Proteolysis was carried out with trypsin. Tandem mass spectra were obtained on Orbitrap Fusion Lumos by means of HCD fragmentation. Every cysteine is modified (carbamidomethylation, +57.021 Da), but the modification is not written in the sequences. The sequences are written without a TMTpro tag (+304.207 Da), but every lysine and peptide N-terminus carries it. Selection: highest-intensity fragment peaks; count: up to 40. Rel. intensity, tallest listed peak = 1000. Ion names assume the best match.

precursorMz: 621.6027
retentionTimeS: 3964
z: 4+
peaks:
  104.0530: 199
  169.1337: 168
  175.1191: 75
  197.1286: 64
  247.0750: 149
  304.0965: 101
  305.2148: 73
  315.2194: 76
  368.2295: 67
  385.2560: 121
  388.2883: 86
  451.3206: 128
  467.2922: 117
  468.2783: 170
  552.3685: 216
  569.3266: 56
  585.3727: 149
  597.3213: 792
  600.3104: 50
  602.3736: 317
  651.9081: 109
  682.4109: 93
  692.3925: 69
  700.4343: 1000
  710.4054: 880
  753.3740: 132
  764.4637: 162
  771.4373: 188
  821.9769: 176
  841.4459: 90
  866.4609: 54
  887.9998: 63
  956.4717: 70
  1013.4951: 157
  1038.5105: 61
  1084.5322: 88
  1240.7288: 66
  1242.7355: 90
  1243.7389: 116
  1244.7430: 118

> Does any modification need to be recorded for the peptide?
No, there is none to report.

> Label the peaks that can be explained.
| m/z | ion |
|---|---|
| 104.0530 | imm. M |
| 169.1337 | int. PV-CO |
| 175.1191 | y1 |
| 197.1286 | int. PV |
| 247.0750 | int. MD |
| 304.0965 | int. MDG |
| 305.2148 | whole tag |
| 368.2295 | y3-NH3 |
| 385.2560 | y3 |
| 467.2922 | y10+++ |
| 468.2783 | b1 |
| 569.3266 | a2 |
| 585.3727 | y5 |
| 597.3213 | b2 |
| 602.3736 | y8++ |
| 651.9081 | y9++ |
| 682.4109 | a3 |
| 692.3925 | b3-H2O |
| 700.4343 | y10++ |
| 710.4054 | b3 |
| 764.4637 | y12++ |
| 771.4373 | y7 |
| 821.9769 | y13++ |
| 841.4459 | b4 |
| 956.4717 | b5 |
| 1013.4951 | b6 |
| 1084.5322 | b7 |

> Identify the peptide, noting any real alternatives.
#1 YEIMDGAPVKGESIPIR (99%)

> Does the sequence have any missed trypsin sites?
Yes, 1: after K10.